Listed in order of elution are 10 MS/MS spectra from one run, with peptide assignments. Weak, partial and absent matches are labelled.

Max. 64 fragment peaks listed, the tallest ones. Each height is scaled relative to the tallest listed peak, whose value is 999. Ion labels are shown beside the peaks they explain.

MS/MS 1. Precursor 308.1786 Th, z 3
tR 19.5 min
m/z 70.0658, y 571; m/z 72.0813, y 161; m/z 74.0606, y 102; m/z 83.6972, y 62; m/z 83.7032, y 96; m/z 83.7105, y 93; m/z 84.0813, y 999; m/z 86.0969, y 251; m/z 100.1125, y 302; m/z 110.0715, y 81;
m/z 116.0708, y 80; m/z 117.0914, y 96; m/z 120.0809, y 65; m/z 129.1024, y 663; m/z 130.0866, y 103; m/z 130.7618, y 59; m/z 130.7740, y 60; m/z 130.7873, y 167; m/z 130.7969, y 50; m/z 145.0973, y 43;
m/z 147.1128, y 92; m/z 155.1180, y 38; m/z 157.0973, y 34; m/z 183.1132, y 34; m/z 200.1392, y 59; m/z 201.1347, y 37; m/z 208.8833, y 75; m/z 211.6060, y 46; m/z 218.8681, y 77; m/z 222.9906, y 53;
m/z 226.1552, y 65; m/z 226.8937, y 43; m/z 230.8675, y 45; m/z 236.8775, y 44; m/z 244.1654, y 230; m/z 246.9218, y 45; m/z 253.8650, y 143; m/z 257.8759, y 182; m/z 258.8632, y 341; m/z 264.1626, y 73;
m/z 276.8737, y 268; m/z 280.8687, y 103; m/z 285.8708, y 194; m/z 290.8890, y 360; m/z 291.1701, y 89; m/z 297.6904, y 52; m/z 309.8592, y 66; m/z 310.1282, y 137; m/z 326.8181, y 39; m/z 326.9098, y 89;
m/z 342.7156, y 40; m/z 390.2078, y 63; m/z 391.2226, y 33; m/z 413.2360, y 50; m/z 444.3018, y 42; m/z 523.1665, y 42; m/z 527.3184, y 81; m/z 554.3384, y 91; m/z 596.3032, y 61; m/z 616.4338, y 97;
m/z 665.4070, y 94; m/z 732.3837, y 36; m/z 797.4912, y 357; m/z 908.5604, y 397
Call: unidentified

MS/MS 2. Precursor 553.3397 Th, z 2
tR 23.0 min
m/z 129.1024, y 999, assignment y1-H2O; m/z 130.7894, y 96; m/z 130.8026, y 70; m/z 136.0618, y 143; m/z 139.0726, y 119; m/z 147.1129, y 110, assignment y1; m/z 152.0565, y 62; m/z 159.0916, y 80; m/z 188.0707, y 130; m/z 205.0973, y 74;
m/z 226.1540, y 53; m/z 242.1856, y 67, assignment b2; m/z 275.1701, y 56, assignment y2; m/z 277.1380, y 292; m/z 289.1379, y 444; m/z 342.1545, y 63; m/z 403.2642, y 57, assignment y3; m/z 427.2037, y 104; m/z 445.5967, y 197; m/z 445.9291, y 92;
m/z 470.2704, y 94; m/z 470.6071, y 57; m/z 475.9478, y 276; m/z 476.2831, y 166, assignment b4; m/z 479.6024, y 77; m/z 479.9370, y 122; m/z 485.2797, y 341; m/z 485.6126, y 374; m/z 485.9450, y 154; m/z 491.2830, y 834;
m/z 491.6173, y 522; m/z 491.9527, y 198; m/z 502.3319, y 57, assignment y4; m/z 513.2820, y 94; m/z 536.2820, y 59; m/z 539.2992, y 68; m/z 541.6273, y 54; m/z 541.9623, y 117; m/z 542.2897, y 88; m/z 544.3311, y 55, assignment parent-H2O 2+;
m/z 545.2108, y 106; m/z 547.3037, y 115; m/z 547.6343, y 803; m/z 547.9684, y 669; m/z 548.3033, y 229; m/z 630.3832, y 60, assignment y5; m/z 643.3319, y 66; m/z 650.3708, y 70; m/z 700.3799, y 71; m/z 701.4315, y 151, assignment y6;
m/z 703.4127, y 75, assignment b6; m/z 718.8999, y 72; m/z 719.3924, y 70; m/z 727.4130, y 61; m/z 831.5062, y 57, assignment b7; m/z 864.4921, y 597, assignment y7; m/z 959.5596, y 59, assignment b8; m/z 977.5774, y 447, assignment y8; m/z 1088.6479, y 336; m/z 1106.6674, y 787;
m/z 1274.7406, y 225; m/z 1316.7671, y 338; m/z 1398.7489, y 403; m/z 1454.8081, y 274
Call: KLYAQVKQK (99%)
Theoretical neutral mass: 1104.6655 Da | Bond coverage: 8 of 8 | Organism: Homo sapiens

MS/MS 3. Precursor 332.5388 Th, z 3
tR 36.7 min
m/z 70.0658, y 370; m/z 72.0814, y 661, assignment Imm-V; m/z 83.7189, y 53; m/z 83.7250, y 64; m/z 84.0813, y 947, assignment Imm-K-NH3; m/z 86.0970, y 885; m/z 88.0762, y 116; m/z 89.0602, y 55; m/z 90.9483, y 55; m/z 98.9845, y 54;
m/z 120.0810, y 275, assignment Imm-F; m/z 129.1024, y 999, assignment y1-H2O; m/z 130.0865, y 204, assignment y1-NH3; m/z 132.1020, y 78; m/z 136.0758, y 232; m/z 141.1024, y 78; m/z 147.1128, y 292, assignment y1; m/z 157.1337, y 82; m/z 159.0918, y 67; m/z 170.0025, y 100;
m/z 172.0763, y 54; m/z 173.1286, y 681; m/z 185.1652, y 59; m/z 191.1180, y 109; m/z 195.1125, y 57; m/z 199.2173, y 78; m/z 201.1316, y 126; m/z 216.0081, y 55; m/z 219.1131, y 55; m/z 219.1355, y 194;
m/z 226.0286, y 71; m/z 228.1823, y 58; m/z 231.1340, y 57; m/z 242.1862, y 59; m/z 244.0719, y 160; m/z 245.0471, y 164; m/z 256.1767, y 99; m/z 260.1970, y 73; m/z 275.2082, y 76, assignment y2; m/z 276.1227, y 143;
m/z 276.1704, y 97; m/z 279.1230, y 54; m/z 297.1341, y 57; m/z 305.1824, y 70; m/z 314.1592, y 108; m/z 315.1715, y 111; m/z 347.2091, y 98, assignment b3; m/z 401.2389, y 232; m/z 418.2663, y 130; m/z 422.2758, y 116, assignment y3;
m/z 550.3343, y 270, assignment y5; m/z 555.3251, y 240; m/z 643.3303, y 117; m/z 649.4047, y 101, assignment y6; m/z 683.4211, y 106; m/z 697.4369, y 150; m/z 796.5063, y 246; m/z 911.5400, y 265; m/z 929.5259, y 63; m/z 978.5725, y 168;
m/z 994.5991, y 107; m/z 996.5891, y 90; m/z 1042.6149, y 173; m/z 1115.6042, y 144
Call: KAFVGAFKK (99%)
Theoretical neutral mass: 994.5964 Da | Bond coverage: 5 of 8 | Organism: Homo sapiens

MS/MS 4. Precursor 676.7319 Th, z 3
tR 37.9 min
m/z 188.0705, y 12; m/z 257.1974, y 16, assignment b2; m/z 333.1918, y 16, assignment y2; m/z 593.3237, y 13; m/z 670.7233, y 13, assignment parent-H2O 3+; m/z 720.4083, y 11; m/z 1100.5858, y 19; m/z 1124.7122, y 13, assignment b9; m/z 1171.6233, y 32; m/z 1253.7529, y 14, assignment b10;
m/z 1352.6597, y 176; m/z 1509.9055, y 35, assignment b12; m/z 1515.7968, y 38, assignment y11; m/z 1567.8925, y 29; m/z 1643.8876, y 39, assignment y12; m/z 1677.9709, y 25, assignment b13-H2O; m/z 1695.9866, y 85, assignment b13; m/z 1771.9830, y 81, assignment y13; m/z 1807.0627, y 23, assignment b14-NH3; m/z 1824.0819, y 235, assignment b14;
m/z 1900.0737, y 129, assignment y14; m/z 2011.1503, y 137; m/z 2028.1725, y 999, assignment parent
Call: KKKKPKKEEEQKWKW (99%)
Theoretical neutral mass: 2027.1680 Da | Bond coverage: 9 of 14 | Organism: Homo sapiens

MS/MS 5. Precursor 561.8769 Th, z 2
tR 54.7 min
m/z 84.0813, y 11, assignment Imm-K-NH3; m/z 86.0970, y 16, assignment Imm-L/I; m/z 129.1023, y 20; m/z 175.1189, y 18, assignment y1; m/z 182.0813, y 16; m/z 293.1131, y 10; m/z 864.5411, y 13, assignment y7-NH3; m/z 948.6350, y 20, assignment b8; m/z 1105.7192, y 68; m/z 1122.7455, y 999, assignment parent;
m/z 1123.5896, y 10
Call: KLNIRPLLR (60%)

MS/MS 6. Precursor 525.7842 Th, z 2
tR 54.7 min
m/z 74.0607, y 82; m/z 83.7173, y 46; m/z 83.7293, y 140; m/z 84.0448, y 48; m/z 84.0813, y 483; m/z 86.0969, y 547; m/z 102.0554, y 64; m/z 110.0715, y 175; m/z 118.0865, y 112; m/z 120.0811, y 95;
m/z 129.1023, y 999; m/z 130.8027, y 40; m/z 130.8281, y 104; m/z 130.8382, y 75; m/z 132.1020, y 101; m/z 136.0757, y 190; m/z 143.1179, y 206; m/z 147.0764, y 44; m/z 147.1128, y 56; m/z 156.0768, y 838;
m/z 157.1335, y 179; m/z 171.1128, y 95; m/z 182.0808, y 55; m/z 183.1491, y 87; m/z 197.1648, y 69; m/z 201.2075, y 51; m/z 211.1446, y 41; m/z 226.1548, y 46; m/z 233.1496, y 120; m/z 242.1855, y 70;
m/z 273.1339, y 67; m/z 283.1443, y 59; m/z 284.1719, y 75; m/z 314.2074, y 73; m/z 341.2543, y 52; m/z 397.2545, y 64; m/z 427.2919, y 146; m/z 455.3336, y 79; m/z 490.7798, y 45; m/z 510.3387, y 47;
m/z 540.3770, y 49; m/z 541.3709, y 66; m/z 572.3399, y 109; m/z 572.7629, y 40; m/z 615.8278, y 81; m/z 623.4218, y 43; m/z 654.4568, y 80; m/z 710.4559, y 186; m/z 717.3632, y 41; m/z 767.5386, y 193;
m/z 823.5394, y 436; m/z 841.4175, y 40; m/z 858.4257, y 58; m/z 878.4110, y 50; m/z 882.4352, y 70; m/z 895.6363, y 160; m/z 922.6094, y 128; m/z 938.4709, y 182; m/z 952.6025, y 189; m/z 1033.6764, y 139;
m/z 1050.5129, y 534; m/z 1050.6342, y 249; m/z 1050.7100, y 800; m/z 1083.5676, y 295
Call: no peptide assigned
Seems to contain ions of: KVLSILLKH, 2+, precursor 525.86. Ions: y1 156.0768, y2 284.1719, b3 341.2543, y3 397.2545, y4 510.3387, b5 541.3709, y5 623.4218, b6 654.4568, y6 710.4559, b7 767.5386, y7 823.5394, b8 895.6363, y8 922.6094

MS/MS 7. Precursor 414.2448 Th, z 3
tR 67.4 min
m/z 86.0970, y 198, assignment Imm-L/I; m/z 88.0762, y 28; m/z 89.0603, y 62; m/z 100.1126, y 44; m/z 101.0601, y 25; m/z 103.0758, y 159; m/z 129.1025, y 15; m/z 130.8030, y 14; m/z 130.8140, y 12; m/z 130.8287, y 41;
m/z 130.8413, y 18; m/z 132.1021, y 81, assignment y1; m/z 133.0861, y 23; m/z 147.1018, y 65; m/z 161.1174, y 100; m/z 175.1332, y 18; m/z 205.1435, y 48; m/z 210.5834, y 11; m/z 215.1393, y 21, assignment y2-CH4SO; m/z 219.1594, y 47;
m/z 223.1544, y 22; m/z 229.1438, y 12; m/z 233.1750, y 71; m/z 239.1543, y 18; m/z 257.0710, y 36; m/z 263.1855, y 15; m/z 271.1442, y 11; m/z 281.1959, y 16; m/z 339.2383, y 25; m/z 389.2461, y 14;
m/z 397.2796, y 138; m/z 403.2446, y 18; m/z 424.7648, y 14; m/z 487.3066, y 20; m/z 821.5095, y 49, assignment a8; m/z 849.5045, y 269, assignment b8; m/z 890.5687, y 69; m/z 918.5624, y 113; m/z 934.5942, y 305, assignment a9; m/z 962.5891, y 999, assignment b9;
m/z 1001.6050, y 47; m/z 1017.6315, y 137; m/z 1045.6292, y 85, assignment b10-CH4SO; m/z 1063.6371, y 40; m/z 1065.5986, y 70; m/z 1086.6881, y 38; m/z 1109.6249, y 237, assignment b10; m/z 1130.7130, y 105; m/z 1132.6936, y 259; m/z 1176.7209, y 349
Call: TPRRPAGLLM(+15.99)L (80%)

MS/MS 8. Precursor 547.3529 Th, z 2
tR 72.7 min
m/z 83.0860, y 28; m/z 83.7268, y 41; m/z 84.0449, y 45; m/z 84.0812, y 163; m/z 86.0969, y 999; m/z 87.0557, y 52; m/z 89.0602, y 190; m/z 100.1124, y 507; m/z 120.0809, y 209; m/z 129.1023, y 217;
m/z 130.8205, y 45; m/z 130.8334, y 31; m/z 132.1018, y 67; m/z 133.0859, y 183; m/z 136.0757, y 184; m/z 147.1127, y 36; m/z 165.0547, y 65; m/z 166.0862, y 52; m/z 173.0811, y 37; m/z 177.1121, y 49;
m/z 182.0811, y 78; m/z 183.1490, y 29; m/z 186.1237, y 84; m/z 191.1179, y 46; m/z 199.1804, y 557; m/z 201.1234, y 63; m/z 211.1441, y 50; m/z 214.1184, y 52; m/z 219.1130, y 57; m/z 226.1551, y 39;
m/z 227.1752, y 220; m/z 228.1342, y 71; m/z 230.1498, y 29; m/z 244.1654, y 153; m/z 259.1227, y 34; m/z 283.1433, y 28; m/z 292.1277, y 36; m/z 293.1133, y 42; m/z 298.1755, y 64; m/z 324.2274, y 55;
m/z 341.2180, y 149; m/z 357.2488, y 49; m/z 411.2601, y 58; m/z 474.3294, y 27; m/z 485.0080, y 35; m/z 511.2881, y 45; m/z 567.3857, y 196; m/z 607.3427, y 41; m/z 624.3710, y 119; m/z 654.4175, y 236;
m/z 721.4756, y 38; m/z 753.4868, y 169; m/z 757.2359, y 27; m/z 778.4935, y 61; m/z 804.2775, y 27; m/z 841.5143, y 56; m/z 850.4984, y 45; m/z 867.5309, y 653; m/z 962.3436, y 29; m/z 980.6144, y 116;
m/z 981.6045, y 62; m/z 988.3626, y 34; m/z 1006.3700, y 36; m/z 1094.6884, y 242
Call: no peptide assigned

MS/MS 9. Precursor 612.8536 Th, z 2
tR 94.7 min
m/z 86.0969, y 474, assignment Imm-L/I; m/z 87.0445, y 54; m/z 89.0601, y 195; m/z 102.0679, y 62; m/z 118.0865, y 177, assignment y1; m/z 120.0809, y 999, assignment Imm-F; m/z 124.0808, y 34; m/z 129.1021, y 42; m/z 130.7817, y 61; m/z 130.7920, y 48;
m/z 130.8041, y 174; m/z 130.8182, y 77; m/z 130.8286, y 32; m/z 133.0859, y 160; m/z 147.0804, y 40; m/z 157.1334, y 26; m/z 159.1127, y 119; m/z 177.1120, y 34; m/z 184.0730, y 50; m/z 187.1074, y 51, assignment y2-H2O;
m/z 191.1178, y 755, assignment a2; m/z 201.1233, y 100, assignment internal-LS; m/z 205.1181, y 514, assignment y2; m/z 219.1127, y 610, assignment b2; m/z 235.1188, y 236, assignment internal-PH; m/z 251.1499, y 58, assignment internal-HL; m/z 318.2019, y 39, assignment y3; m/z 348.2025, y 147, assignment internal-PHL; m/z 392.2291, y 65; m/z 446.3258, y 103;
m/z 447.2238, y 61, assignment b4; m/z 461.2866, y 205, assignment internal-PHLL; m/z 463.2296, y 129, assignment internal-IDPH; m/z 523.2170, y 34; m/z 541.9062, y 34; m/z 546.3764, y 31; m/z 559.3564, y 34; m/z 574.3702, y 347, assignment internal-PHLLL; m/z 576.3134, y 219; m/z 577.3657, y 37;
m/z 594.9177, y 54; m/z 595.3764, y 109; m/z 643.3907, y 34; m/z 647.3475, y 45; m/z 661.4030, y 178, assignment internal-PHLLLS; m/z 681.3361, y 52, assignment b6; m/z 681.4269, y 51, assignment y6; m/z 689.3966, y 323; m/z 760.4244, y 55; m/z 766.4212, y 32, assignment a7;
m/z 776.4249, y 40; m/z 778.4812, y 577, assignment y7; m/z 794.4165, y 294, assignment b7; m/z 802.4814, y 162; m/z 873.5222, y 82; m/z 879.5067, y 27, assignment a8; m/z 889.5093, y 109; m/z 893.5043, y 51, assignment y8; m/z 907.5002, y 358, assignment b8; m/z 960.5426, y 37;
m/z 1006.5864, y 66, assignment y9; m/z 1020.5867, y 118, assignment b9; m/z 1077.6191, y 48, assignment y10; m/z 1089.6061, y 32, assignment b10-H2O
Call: FAIDPHLLLSV (99%)
Theoretical neutral mass: 1223.6914 Da | Bond coverage: 10 of 10 | Organism: Homo sapiens

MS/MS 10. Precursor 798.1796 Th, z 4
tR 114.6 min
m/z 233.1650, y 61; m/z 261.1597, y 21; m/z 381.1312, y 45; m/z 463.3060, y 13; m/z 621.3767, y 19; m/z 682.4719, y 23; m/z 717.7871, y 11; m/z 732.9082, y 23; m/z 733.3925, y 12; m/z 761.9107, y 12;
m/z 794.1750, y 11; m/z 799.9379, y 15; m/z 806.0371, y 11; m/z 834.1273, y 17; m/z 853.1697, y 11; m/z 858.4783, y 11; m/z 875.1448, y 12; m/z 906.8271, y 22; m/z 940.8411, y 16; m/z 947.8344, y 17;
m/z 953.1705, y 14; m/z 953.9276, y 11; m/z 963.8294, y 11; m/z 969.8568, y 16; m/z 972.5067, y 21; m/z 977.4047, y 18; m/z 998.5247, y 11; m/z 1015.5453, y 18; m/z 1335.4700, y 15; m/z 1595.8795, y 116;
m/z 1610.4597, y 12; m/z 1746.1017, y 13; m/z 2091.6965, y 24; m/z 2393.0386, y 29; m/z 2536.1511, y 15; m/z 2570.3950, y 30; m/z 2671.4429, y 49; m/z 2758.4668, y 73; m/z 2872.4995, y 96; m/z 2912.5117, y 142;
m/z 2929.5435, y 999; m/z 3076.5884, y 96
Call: no peptide assigned

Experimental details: In terms of species, the sample is from Homo sapiens. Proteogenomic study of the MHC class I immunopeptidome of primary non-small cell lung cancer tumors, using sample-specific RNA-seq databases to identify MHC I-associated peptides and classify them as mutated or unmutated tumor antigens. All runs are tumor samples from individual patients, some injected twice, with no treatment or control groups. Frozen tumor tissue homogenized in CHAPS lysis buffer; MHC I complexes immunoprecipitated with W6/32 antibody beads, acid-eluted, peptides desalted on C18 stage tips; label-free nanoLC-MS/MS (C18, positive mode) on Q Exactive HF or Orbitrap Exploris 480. Conditions of this sample: material: lung tumor tissue; clinical group: non-small cell lung carcinoma; extract: MHC class I immunoprecipitation (W6/32), eluted peptides. No protease digestion was performed before the peptides were measured.